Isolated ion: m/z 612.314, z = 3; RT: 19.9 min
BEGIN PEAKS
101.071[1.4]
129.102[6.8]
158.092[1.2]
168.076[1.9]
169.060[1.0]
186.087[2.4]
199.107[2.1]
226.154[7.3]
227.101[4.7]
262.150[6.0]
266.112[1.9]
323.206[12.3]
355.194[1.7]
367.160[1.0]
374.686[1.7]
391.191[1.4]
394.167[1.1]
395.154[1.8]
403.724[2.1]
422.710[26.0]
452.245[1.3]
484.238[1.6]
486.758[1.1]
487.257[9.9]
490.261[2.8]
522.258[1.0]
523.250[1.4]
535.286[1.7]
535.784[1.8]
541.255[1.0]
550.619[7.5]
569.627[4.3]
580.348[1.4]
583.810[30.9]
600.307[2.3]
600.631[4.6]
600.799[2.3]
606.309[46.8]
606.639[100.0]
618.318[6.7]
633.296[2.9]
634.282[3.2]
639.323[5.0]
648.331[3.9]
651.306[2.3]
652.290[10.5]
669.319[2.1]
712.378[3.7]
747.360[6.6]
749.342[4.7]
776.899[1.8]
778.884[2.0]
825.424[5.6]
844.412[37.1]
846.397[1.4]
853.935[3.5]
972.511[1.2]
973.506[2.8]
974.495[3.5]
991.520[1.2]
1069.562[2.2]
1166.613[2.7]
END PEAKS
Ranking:
#1 QGPEKEPPKPEQVESR 99%
Calculated monoisotopic mass: 1833.9221 Da
Bond coverage: 14 of 15
Source protein: Perilipin-3 (PLIN3, O60664)
Protein positions: 310-325
Fragment ions: 606.64 = p-NH3³⁺, 606.31 = p-H2O³⁺, 844.41 = y7, 583.81 = y10²⁺, 422.71 = y7²⁺, 323.21 = internal-PPK, 652.29 = b6-NH3, 487.26 = b9-H2O²⁺, 550.62 = y14³⁺, 226.15 = internal-PK, 618.32 = y5, 747.36 = y6, 262.15 = y2, 825.42 = y14²⁺, 639.32 = y11-H2O²⁺, 227.10 = internal-PE, 749.34 = b7-NH3, 569.63 = y15³⁺, 648.33 = y11²⁺, 712.38 = y12²⁺, 974.50 = b9-NH3, 853.94 = y15²⁺, 490.26 = y4, 973.51 = b9-H2O, 1166.61 = y10, 186.09 = b2, 600.80 = b11-NH3²⁺, 600.31 = y5-H2O, 651.31 = b6-H2O, 1069.56 = y9, 199.11 = internal-PE-CO, 669.32 = b6, 778.88 = b14-NH3²⁺, 266.11 = b3-NH3, 168.08 = b2-H2O, 535.78 = b10-H2O²⁺, 776.90 = y13²⁺, 395.15 = b4-NH3, 355.19 = internal-PEK, 374.69 = b7-H2O²⁺, 535.29 = y9²⁺, 484.24 = internal-PEKE, 846.40 = b8-NH3, 101.07 = a1, 391.19 = y3, 523.25 = b5-NH3, 452.25 = internal-KEPP, 158.09 = a2, 972.51 = y8, 991.52 = b9, 486.76 = y8²⁺, 394.17 = b4-H2O, 169.06 = b2-NH3

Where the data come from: Origin (species): Homo sapiens. Method used for fragmentation: HCD.